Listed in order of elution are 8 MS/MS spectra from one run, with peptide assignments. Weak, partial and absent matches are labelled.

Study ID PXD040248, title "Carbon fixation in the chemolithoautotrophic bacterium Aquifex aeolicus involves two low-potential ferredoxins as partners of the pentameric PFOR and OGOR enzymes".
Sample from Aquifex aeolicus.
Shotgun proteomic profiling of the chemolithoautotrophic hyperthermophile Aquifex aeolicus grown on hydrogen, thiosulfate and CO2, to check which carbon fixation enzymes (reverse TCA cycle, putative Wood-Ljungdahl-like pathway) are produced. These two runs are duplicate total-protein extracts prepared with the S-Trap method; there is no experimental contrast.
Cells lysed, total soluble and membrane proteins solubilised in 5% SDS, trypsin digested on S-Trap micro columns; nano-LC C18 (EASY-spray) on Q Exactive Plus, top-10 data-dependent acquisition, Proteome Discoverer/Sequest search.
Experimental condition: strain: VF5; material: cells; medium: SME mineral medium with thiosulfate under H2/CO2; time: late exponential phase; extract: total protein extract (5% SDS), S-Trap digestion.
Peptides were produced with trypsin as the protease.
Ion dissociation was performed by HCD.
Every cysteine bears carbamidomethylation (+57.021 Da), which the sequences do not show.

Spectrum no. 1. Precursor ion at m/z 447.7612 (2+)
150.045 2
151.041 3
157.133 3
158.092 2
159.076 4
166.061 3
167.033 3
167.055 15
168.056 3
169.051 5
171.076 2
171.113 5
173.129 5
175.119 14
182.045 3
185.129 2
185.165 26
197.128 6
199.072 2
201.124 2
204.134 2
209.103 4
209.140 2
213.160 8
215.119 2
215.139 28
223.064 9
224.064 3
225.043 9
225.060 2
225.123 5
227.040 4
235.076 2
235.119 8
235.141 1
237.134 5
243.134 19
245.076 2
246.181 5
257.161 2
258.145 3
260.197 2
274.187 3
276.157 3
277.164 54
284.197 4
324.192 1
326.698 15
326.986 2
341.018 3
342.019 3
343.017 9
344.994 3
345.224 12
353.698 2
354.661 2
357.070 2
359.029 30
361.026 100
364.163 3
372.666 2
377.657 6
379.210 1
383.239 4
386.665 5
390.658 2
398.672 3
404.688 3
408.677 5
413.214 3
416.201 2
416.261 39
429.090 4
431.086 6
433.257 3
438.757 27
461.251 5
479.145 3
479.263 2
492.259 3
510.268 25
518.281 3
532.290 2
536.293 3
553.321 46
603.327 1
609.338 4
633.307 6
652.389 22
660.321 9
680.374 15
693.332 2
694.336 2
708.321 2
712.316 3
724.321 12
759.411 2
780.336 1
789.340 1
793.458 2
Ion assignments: y1-NH3 at 158.092, y1 at 175.119, a2 at 215.139, b2-H2O at 225.123, b2 at 243.134, y2-NH3 at 257.161, y2 at 274.187, y5(2+) at 277.164, b3-H2O at 324.192, y6(2+) at 326.698, y3 at 345.224, int. VHAA at 379.210, y7(2+) at 383.239, y4 at 416.261, precursor-H2O(2+) at 438.757, b4-H2O at 461.251, b4 at 479.263, b5-H2O at 532.290, y5-NH3 at 536.293, y5 at 553.321, b6-H2O at 603.327, y6 at 652.389
Plausible peptides:
- ELVHAAVR, 99%
Measured neutral mass: 893.508 Da | Termini: one end was not made by the enzyme | Residues the ladder does not order: none

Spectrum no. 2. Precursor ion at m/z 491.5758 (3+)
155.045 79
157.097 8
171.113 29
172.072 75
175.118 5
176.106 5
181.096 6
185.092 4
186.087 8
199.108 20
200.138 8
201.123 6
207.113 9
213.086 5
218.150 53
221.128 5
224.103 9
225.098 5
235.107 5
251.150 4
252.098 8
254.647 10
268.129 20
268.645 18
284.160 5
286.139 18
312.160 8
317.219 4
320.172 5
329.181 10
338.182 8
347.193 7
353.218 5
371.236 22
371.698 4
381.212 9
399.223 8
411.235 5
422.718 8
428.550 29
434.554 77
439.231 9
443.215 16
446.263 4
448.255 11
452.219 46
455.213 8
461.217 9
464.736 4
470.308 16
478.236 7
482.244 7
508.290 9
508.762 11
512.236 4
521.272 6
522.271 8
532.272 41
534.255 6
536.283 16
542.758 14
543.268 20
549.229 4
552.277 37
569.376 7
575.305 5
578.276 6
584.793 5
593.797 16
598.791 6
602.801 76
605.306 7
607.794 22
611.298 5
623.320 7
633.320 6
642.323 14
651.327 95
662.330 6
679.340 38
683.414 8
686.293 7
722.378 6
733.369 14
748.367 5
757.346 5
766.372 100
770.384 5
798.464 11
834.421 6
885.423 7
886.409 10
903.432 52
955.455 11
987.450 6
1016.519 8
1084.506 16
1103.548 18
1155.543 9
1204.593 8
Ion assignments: b2-NH3 at 155.045, int. PT-CO at 171.113, b2 at 172.072, int. PT-H2O at 181.096, int. GQ at 186.087, int. PT at 199.108, y2-H2O at 200.138, y2-NH3 at 201.123, int. SF-CO at 207.113, y2 at 218.150, int. HS at 225.098, int. SF at 235.107, int. LH at 251.150, b3-NH3 at 252.098, int. PTS-H2O at 268.129, int. PTS at 286.139, int. SLH-H2O at 320.172, y3-H2O at 329.181, int. SLH at 338.182, y3 at 347.193, int. PTSL at 399.223, y12(3+) at 434.554, int. TSLH at 439.231, y8-H2O(2+) at 443.215, y8(2+) at 452.219, y9(2+) at 508.762, y5 at 532.272, int. PTSLH at 536.283, y10-H2O(2+) at 543.268, y10(2+) at 552.277, y11-H2O(2+) at 593.797, y11(2+) at 602.801, y12-H2O(2+) at 642.323, y12(2+) at 651.327, y6 at 679.340, y7-H2O at 748.367, y7 at 766.372, y8-H2O at 885.423, y8-NH3 at 886.409, y8 at 903.432, y9 at 1016.519, y10 at 1103.548, y11 at 1204.593
Plausible peptides:
- GNPTSLHSFGQEAK, 99%
Measured neutral mass: 1471.706 Da | Termini: one end was not made by the enzyme | Residues the ladder does not order: G1-N2, G10-Q11, A13-K14

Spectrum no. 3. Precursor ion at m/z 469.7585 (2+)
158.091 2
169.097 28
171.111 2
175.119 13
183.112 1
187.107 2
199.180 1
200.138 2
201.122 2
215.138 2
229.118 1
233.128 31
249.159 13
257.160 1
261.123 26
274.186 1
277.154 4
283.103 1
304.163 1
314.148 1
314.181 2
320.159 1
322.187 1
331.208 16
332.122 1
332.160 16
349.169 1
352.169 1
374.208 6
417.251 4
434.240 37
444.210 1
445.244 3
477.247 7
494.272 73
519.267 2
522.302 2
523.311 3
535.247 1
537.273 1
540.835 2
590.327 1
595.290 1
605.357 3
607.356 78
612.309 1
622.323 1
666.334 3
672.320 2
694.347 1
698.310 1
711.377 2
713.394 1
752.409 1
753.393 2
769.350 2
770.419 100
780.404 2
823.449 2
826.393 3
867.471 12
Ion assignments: y1-NH3 at 158.091, b2 at 169.097, y1 at 175.119, int. PY-CO at 233.128, int. YI-CO at 249.159, y2-NH3 at 257.160, int. PY at 261.123, y2 at 274.186, int. YI at 277.154, a3 at 304.163, b3-H2O at 314.148, y3-NH3 at 314.181, int. YGV at 320.159, y3 at 331.208, b3 at 332.160, int. PYI at 374.208, a4 at 417.251, y7(2+) at 434.240, b4 at 445.244, y4-NH3 at 477.247, y4 at 494.272, int. PYIY at 537.273, y5-NH3 at 590.327, y5 at 607.356, y6-NH3 at 753.393, y6 at 770.419, y7 at 867.471
Plausible peptides:
- APYIYGVR, 99%
Measured neutral mass: 937.502 Da | Termini: one end was not made by the enzyme | Residues the ladder does not order: none

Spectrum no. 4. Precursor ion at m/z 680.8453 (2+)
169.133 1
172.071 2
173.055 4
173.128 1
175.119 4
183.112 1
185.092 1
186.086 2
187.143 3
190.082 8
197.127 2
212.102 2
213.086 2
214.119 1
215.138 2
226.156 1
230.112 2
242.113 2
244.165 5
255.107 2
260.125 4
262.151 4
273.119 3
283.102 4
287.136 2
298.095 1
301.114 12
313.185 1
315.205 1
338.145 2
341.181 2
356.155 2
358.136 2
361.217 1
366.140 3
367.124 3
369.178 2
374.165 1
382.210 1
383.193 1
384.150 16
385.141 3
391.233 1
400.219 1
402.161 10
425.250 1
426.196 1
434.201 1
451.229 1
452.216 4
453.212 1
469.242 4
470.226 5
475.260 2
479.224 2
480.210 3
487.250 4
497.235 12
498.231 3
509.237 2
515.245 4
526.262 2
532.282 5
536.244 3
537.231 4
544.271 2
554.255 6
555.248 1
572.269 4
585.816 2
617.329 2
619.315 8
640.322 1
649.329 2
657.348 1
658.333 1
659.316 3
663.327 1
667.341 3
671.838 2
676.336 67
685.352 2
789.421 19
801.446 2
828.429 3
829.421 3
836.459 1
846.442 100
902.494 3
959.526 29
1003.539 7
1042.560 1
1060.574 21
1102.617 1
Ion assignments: int. GN at 172.071, b2 at 173.055, y1 at 175.119, int. GQ at 186.086, int. TL-CO at 187.143, int. TL-H2O at 197.127, int. QT-H2O at 212.102, int. NV at 214.119, int. TL at 215.138, int. QT at 230.112, y2 at 262.151, a3 at 273.119, b3-H2O at 283.102, int. GQT at 287.136, b3 at 301.114, y3 at 361.217, a4 at 374.165, b4-H2O at 384.150, int. GQTL at 400.219, b4 at 402.161, y4 at 475.260, a5 at 487.250, b5-H2O at 497.235, b5 at 515.245, y5 at 532.282, a6 at 544.271, b6-H2O at 554.255, b6 at 572.269, y12-H2O(2+) at 585.816, y6 at 619.315, y7-NH3 at 659.316, b7-H2O at 667.341, precursor-H2O(2+) at 671.838, y7 at 676.336, b7 at 685.352, y8 at 789.421, y9-H2O at 828.429, y9 at 846.442, y10 at 959.526, y11-H2O at 1042.560, y11 at 1060.574
Plausible peptides:
- N[+0.9840]GQTLGIGSGNVSR, 99%
Measured neutral mass: 1359.676 Da | Residues the ladder does not order: N1-G2

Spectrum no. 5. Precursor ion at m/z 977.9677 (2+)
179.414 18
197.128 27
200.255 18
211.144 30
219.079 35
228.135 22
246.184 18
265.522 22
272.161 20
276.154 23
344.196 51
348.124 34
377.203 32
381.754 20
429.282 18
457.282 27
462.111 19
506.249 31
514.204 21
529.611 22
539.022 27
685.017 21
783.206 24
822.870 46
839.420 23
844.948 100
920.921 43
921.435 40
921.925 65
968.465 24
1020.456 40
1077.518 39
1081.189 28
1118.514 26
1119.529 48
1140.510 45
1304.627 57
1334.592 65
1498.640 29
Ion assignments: b2 at 211.144, y2 at 276.154, int. PVF at 344.196, int. SME at 348.124, y3 at 377.203, b4 at 457.282, y4 at 506.249, y14(2+) at 822.870, y16(2+) at 920.921, precursor-H2O(2+) at 968.465, y10 at 1140.510, y12 at 1334.592
Plausible peptides:
- IPVFYGHSESISMETEK with an M+1 precursor, 99%
Measured neutral mass: 1953.921 Da (M+1 peak) | Residues the ladder does not order: G6-H7, S8-M13, E16-K17

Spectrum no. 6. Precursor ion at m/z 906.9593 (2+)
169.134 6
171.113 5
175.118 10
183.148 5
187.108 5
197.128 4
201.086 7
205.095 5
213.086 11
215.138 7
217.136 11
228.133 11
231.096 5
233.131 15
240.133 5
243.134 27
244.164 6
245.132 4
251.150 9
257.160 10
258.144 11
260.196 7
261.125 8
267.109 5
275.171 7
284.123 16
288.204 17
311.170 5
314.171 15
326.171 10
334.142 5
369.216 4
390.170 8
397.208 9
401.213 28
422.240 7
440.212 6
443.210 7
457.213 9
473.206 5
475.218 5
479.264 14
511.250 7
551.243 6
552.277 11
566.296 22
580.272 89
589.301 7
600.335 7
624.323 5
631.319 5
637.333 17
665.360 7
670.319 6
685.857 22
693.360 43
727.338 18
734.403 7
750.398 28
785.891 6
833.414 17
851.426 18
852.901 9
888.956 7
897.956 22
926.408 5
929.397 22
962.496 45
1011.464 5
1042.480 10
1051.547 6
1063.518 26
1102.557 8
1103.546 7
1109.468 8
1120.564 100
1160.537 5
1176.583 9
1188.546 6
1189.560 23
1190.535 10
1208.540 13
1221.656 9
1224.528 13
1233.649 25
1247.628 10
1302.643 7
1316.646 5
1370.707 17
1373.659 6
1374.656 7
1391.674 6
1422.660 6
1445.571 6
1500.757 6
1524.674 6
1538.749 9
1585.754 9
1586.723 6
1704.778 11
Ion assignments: int. IG at 171.113, int. AE at 201.086, int. GF at 205.095, int. PD at 213.086, a2 at 215.138, b2 at 243.134, int. HI at 251.150, y2-H2O at 257.160, y2-NH3 at 258.144, int. EH at 267.109, y2 at 275.171, b3 at 314.171, int. PDI at 326.171, int. IGTP at 369.216, int. PDIA at 397.208, y3 at 422.240, b4 at 443.210, y4 at 479.264, y11-NH3(2+) at 552.277, y5 at 566.296, b5 at 580.272, b12(2+) at 624.323, y6 at 637.333, a6 at 665.360, y13(2+) at 685.857, b6 at 693.360, y15(2+) at 785.891, b8-H2O at 833.414, b8 at 851.426, precursor-H2O(2+) at 897.956, y9 at 962.496, y11-H2O at 1102.557, y11-NH3 at 1103.546, y11 at 1120.564, b11 at 1176.583, y12 at 1233.649, b12 at 1247.628, b13-H2O at 1316.646, y13 at 1370.707, b14-H2O at 1373.659, b14-H2O iso1 at 1374.656, b14 at 1391.674, b15 at 1538.749
Plausible peptides:
- [+27.9949]-TLAEHIGTPDIASGFQK, 75%
Measured neutral mass: 1811.904 Da

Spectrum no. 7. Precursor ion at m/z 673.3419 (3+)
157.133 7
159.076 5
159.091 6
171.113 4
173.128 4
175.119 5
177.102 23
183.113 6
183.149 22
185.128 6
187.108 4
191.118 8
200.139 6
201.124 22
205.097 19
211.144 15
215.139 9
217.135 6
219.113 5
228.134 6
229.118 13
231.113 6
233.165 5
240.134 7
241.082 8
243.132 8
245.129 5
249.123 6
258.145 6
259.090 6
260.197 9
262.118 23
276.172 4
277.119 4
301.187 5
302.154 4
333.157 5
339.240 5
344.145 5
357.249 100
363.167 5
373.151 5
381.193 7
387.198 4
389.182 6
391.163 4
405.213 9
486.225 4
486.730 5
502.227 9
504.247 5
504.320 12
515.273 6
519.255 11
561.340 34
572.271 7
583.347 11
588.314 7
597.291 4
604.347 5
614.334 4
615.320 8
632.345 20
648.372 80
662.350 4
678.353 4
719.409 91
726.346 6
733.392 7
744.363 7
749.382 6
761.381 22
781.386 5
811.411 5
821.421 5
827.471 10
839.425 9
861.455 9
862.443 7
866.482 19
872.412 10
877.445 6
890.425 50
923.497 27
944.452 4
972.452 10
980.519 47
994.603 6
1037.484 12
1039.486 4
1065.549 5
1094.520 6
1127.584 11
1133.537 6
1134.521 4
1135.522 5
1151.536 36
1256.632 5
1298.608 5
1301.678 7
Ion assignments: int. AS at 159.076, int. FG-CO at 177.102, int. PI-CO at 183.149, int. FA-CO at 191.118, int. NL-CO at 200.139, int. FG at 205.097, int. PI at 211.144, int. LE-CO at 215.139, int. FP-CO at 217.135, int. FA at 219.113, int. NL at 228.134, b2-H2O at 240.134, int. EE-H2O at 241.082, int. LE at 243.132, int. FP at 245.129, int. EF-CO at 249.123, b2 at 258.145, int. EE at 259.090, y2 at 260.197, int. FN at 262.118, int. EF at 277.119, int. GGFA at 333.157, y3-H2O at 339.240, y3 at 357.249, int. GFAS at 363.167, int. EFN-H2O at 373.151, b6(2+) at 381.193, int. SGFP at 389.182, int. EFN at 391.163, b3 at 405.213, b4-NH3 at 502.227, int. EFNL at 504.247, y4 at 504.320, b4 at 519.255, y5 at 561.340, a5 at 604.347, b5-H2O at 614.334, b5 at 632.345, y6 at 648.372, y7 at 719.409, a6 at 733.392, b6-NH3 at 744.363, b6 at 761.381, y8 at 866.482, b7-H2O at 872.412, b7 at 890.425, y9 at 923.497, y10 at 980.519, b9 at 1094.520, y11 at 1127.584, b10 at 1151.536, y12 at 1256.632, b11 at 1298.608
Plausible peptides:
- KEFNLEEFGGFASGFPIK with an M+1 precursor, 99%
Measured neutral mass: 2017.004 Da (M+1 peak) | Residues the ladder does not order: K1-E2, I17-K18

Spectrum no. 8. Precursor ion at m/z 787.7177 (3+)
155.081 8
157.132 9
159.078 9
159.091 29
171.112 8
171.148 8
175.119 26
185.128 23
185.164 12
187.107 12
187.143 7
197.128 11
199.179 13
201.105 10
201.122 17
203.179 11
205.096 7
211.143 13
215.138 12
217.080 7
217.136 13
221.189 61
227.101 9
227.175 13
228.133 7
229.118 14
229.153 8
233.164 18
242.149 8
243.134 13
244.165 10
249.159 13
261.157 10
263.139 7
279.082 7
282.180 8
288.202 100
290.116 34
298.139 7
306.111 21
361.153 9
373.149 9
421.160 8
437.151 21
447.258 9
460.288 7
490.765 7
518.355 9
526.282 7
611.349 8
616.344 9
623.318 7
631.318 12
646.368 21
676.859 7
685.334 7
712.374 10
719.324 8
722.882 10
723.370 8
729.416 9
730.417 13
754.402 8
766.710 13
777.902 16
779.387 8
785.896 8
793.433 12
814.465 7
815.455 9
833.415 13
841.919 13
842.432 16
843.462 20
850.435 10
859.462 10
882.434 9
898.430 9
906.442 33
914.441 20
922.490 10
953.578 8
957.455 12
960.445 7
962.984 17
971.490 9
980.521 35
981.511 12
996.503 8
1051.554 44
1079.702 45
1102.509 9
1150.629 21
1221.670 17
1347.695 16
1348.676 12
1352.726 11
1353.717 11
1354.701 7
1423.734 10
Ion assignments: b2 at 159.078, y1 at 175.119, int. AVA at 242.149, y2 at 288.202, b3 at 290.116, b4 at 437.151, y8(2+) at 490.765, y9(2+) at 526.282, y11(2+) at 611.349, y5 at 616.344, y12(2+) at 676.859, y13(2+) at 712.374, y6 at 729.416, y14(2+) at 777.902, y15-NH3(2+) at 833.415, y15(2+) at 841.919, y7 at 843.462, y16(2+) at 906.442, y17(2+) at 962.984, y8 at 980.521, y9 at 1051.554, y10 at 1150.629, y11 at 1221.670, y12 at 1352.726, y13 at 1423.734
Plausible peptides:
- TGMM[+15.9949]IEQMAMAVAHNIVNDIR, 45%
- TGM[+15.9949]MIEQMAMAVAHNIVNDIR, 45%
Measured neutral mass: 2360.131 Da